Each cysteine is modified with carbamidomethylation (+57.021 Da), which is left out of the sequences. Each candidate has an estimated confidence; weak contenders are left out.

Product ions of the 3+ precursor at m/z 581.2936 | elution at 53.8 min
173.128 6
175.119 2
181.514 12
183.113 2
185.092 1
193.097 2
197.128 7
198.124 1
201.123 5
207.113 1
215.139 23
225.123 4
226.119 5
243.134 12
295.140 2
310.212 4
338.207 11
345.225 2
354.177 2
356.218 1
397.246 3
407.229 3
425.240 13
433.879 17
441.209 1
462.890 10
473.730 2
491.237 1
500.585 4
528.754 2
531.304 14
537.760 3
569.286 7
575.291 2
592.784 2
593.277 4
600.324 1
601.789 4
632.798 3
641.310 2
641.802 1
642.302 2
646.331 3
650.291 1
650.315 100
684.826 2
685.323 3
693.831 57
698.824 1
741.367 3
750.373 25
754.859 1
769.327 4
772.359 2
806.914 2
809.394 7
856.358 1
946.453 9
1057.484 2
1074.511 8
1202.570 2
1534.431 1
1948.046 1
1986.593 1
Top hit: ELLSPQQHYDWGLR - 99%
Chemical formula: C79H116N22O23; Precursor error: +0.3 ppm; Explained intensity: 84%; Cleavages seen: 12 of 13; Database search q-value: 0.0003; Residues whose order the peaks leave open: G12-L13
Ions assigned: 650.315 is y_10^2, 693.831 is y_11^2, 750.373 is y_12^2, 215.139 is a_2, 531.304 is y_4, 425.240 is b_4-H2O, 243.134 is b_2, 338.207 is b_3-H2O, 462.890 is y_11^3, 946.453 is y_7, 1074.511 is y_8, 809.394 is y_6, 173.128 is LS-CO internal, 201.123 is LS internal, 226.119 is PQ internal, 769.327 is PQQHYD internal, 225.123 is b_2-H2O, 500.585 is y_12^3, 593.277 is y_9-NH3^2, 601.789 is y_9^2, 646.331 is y_5, 685.323 is y_11-NH3^2, 537.760 is y_8^2, 741.367 is y_12-H2O^2, 684.826 is y_11-H2O^2, 354.177 is PQQ internal, 345.225 is y_3, 575.291 is parent-H2O^3, 528.754 is y_8-H2O^2, 1202.570 is y_9, 592.784 is y_9-H2O^2, 473.730 is y_7^2, 806.914 is y_13^2, 1057.484 is y_8-NH3, 175.119 is y_1, 641.310 is y_10-H2O^2, 642.302 is y_10-NH3^2 iso1, 183.113 is LS-H2O internal, 491.237 is PQQH internal, 356.218 is b_3, 198.124 is PQ-CO internal, 185.092 is SP internal, 641.802 is y_10-NH3^2, 441.209 is SPQQ internal

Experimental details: The sample originates from Chlamydomonas reinhardtii. Recorded for this sample: strain: CC-4422 (dhc1b-3, mt+); genotype: dhc1b-3 temperature-sensitive dynein-2 heavy chain mutant; material: cilia; treatment: 34 °C for 10 hours, in situ DSSO cross-linking; medium: Tris-acetate-phosphate (TAP); extract: DSSO cross-linked peptides, size exclusion chromatography fraction; fraction: SEC B12. The digestion used trypsin. Tandem mass spectra were obtained on Orbitrap Eclipse.